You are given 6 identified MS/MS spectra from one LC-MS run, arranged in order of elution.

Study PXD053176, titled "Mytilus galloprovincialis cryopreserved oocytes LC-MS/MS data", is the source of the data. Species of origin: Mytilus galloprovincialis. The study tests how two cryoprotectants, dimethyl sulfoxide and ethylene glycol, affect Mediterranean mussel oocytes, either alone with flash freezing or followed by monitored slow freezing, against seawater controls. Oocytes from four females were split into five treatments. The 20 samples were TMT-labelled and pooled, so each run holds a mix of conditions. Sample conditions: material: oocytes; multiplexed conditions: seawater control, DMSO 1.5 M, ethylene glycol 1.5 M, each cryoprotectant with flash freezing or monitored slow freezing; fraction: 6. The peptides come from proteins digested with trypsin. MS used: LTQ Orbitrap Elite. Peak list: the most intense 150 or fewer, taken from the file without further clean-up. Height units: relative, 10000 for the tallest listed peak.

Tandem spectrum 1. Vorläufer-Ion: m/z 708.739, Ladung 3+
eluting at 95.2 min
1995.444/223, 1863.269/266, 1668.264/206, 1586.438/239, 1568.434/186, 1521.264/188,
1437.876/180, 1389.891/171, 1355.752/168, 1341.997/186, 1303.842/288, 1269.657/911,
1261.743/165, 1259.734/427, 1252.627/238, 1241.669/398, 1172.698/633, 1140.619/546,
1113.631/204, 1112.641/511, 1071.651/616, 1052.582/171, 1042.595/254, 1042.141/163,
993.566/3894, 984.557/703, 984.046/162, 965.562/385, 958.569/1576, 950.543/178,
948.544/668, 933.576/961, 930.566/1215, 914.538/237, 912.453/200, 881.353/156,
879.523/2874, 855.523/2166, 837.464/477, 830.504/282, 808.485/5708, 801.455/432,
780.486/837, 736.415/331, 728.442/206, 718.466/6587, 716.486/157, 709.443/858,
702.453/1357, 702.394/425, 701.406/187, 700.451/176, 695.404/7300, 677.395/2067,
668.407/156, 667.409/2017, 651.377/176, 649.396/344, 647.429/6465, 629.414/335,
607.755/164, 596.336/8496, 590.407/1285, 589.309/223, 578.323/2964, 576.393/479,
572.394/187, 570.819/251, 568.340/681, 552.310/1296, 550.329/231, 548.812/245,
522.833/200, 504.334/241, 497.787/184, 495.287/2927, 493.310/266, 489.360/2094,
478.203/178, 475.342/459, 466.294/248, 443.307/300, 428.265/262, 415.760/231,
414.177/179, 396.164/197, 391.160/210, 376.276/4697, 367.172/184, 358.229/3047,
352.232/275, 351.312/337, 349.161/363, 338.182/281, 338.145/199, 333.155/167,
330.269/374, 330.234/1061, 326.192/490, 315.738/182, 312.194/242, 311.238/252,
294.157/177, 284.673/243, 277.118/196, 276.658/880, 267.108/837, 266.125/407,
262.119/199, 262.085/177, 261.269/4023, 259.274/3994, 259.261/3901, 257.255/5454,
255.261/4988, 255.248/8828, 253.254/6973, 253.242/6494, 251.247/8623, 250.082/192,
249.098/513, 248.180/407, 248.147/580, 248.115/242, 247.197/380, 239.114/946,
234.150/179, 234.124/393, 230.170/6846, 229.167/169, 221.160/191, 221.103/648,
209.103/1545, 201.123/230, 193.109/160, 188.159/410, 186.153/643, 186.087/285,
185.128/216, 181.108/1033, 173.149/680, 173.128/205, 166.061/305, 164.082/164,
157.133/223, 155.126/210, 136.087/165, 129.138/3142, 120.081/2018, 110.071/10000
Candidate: [+229.1629]-QHTVLANFEHAGTLK[+229.1629] (very high, 99%)
Calculated monoisotopic mass: 2123.1893 Da
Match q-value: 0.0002
What each peak is: 110.07 = immonium H, 120.08 = immonium F, 129.14 = reporter ion, 157.13 = int LA-CO, 173.13 = int TV-CO, 181.11 = int HA-CO, 185.13 = int LA, 186.09 = int AN, 201.12 = int TV, 209.10 = int HA, 221.10 = int HT-H2O, 230.17 = intact tag, 234.12 = int NF-CO, 239.11 = int HT, 248.15 = b2++, 249.10 = int EH-H2O, 262.12 = int NF, 266.13 = int HAG, 267.11 = int EH, 277.12 = int FE, 330.23 = a1, 333.16 = int ANF, 338.15 = int EHA, 338.18 = int HTV, 358.23 = b1, 367.17 = int HAGT, 376.28 = y1, 391.16 = int NFE, 396.16 = int FEH-H2O, 414.18 = int FEH, 428.27 = y6++, 489.36 = y2, 495.29 = b2, 568.34 = a3, 570.82 = b8++, 572.39 = y3-H2O, 578.32 = b3-H2O, 590.41 = y3, 596.34 = b3, 629.41 = y4-H2O, 647.43 = y4, 667.41 = a4, 668.41 = a4 13C, 677.40 = b4-H2O, 695.40 = b4, 700.45 = y5-H2O, 718.47 = y5, 808.49 = b5, 855.52 = y6, 879.52 = b6, 984.56 = y7, 993.57 = b7, 1113.63 = y8-H2O

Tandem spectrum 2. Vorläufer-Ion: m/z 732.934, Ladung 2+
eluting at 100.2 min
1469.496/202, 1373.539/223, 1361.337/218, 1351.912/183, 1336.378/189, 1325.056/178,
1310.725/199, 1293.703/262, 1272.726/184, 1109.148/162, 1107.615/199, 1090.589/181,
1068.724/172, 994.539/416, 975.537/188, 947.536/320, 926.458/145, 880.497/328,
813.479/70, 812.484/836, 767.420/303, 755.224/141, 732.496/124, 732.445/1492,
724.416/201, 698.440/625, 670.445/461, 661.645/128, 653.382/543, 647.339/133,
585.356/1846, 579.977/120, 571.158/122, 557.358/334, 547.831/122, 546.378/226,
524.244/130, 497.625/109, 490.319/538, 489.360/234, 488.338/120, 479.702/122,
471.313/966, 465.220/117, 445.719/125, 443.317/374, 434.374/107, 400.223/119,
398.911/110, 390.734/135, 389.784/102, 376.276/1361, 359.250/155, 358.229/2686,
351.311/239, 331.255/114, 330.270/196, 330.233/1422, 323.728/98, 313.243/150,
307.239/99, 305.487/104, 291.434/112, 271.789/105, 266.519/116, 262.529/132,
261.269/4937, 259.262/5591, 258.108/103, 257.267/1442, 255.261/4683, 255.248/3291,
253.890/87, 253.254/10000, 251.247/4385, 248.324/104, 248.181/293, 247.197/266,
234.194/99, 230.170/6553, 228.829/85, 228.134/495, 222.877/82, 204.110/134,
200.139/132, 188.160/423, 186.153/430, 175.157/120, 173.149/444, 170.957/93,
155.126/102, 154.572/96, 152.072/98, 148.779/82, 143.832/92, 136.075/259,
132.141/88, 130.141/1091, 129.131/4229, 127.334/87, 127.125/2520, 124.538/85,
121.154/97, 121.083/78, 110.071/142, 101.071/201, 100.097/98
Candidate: [+229.1629]-QLNLNYNK[+229.1629] (very high, 99%)
Calculated monoisotopic mass: 1463.8502 Da
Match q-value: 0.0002
What each peak is: 101.07 = immonium Q, 127.13 = reporter ion, 129.13 = reporter ion, 130.14 = reporter ion, 136.08 = immonium Y, 230.17 = intact tag, 330.23 = a1, 358.23 = b1, 359.25 = y1-NH3, 376.28 = y1, 443.32 = a2, 471.31 = b2, 490.32 = y2, 557.36 = a3, 585.36 = b3, 653.38 = y3, 670.45 = a4, 698.44 = b4, 724.42 = precursor-NH3++, 767.42 = y4, 812.48 = b5, 975.54 = b6

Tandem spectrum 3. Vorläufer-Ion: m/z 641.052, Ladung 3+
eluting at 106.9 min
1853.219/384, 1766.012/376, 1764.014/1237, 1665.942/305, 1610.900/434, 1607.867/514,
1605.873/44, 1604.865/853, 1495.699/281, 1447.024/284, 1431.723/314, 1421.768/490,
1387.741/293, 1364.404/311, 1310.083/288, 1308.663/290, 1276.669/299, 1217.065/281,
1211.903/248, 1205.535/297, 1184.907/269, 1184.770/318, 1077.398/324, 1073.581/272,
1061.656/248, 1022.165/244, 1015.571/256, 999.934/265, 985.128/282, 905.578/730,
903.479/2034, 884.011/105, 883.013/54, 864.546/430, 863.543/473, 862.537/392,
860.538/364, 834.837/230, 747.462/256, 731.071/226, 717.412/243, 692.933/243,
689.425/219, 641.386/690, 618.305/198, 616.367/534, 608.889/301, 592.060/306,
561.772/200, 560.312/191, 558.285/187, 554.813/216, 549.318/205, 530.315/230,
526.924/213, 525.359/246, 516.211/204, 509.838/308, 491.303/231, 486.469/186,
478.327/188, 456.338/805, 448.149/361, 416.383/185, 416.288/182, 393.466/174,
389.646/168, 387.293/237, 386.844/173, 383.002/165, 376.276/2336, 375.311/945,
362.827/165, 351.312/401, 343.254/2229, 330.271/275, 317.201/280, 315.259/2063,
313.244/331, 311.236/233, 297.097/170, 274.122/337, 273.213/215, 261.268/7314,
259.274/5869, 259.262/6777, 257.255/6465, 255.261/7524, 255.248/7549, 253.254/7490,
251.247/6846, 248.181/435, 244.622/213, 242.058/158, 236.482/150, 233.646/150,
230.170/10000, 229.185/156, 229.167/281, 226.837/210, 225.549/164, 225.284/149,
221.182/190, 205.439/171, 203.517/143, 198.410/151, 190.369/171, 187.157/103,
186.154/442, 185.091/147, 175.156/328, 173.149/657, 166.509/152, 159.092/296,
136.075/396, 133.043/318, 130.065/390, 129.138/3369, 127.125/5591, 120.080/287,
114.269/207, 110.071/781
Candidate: [+229.1629]-ILC[+57.0215]TADIGK[+229.1629]DK[+229.1629] (high, 90%)
Calculated monoisotopic mass: 1920.1323 Da
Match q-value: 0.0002
What each peak is: 127.13 = reporter ion, 129.14 = reporter ion, 133.04 = immonium C(cam), 230.17 = intact tag, 315.26 = a1, 343.25 = b1, 376.28 = y1, 456.34 = b2, 491.30 = y2, 509.84 = y5++, 616.37 = b3, 689.43 = a4, 717.41 = b4, 903.48 = b6, 905.58 = y4, 1073.58 = b8

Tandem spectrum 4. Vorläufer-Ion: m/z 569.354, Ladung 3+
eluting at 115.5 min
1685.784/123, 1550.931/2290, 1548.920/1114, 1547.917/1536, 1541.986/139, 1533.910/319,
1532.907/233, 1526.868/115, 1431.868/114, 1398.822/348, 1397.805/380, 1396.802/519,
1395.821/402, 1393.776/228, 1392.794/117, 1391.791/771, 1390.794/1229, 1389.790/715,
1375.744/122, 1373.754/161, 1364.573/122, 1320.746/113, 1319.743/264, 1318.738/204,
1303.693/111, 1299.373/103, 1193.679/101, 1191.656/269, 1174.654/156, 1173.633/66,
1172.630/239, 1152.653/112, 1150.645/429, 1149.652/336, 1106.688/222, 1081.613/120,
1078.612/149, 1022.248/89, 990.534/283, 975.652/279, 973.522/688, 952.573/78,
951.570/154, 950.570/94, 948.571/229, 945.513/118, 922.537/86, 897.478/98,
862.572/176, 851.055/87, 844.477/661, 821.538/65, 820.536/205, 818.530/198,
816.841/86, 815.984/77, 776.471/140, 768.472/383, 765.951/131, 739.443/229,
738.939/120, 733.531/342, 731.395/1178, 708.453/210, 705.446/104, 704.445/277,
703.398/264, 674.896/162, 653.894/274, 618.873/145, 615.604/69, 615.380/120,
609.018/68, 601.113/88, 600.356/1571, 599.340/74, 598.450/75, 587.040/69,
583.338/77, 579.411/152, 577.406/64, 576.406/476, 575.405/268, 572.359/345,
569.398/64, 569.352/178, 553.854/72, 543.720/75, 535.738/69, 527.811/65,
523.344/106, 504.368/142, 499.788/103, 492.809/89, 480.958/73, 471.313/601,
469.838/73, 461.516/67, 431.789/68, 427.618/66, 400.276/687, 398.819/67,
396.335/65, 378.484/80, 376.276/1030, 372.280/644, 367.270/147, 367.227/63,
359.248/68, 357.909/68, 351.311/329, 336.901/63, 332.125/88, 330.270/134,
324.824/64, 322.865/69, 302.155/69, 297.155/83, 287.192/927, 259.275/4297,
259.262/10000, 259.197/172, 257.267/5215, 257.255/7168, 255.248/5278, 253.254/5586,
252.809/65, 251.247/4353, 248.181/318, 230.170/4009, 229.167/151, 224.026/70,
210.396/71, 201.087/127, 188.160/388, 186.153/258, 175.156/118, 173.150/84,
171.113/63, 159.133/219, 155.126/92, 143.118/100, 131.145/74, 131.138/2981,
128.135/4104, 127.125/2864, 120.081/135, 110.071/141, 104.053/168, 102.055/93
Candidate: [+229.1629]-GIAEMLEK[+229.1629]K[+229.1629] (high, 90%)
Calculated monoisotopic mass: 1705.0417 Da
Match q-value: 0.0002
What each peak is: 102.06 = immonium E, 104.05 = immonium M, 127.13 = reporter ion, 128.14 = reporter ion, 131.14 = reporter ion, 131.15 = reporter ion, 230.17 = intact tag, 259.20 = a1, 287.19 = b1, 359.25 = y1-NH3, 367.27 = y2++, 372.28 = a2, 376.28 = y1, 400.28 = b2, 431.79 = y3++, 471.31 = b3, 553.85 = y5++, 569.35 = precursor+++, 572.36 = a4, 600.36 = b4, 653.89 = y7++, 703.40 = a5, 731.40 = b5, 733.53 = y2, 844.48 = b6, 862.57 = y3, 973.52 = b7, 975.65 = y4, 1106.69 = y5

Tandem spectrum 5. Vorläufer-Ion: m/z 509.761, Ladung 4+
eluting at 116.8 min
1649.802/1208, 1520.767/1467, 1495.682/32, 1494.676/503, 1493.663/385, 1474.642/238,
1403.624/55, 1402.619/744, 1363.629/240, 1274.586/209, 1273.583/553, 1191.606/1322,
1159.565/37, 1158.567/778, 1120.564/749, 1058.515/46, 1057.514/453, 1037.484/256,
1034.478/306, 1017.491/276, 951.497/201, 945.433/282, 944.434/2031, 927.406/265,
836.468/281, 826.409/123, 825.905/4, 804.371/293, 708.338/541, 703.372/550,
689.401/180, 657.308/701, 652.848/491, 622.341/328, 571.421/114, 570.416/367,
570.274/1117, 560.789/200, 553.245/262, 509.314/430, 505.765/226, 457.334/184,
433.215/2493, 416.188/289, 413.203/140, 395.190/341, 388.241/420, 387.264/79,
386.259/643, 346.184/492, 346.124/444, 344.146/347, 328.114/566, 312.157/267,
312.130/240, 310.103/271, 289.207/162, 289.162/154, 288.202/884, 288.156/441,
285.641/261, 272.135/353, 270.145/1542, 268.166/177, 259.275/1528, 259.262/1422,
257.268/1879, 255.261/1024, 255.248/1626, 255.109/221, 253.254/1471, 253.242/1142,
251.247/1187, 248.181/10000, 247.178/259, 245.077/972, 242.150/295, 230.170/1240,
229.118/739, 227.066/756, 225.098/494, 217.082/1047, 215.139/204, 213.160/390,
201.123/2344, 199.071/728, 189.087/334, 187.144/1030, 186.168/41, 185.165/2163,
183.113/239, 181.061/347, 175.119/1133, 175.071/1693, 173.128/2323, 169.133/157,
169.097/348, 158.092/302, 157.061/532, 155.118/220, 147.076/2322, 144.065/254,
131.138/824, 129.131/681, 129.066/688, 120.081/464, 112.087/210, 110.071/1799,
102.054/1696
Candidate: [+229.1629]-SSLVEDTIASFSHSGNR (high, 90%)
Calculated monoisotopic mass: 2035.0173 Da
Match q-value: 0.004
What each peak is: 102.05 = immonium E, 110.07 = immonium H, 112.09 = immonium R-NH3, 120.08 = immonium F, 129.13 = reporter ion, 131.14 = reporter ion, 158.09 = y1-NH3, 175.12 = y1, 230.17 = intact tag, 272.14 = y2-NH3, 285.64 = y5++, 346.18 = y3, 416.19 = y4-NH3, 433.22 = y4, 553.25 = y5-NH3, 570.27 = y5, 657.31 = y6, 804.37 = y7, 944.43 = y9-H2O, 945.43 = y9-H2O 13C, 1057.51 = y10-H2O, 1058.52 = y10-H2O 13C, 1158.57 = y11-H2O, 1159.57 = y11-H2O 13C, 1273.58 = y12-H2O, 1274.59 = y12-H2O 13C

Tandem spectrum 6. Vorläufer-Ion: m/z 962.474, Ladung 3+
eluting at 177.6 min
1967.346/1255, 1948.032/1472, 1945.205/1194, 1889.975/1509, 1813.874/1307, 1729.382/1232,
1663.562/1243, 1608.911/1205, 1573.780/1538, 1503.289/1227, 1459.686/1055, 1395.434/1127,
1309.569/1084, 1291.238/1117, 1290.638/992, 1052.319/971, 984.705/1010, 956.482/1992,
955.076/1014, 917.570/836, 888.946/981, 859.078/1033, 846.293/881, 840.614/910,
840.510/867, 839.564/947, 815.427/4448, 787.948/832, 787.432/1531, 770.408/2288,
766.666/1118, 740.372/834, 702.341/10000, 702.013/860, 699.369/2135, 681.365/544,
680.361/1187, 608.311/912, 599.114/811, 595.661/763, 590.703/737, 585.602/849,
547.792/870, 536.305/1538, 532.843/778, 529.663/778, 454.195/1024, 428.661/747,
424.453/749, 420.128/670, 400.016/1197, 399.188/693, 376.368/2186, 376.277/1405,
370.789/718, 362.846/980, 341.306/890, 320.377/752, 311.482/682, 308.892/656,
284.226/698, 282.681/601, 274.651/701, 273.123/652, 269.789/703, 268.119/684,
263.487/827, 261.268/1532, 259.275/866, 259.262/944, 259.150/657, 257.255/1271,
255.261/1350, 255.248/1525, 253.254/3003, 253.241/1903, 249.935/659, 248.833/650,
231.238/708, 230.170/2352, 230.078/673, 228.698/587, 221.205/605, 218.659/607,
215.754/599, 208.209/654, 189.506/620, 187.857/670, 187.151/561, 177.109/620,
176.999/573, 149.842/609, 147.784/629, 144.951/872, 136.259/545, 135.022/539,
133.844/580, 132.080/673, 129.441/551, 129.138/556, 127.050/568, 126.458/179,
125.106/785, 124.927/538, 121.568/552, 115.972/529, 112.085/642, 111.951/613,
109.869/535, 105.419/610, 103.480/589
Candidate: [+229.1629]-GNWDLPSVDNEC[+57.0215]LTVWAYC[+57.0215]K[+229.1629] (high, 90%)
Calculated monoisotopic mass: 2884.3930 Da
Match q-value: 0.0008
What each peak is: 129.14 = reporter ion, 230.17 = intact tag, 376.28 = y1, 399.19 = int PSVD, 536.31 = y2, 699.37 = y3, 702.34 = b4, 770.41 = y4, 787.43 = a5, 815.43 = b5, 956.48 = y5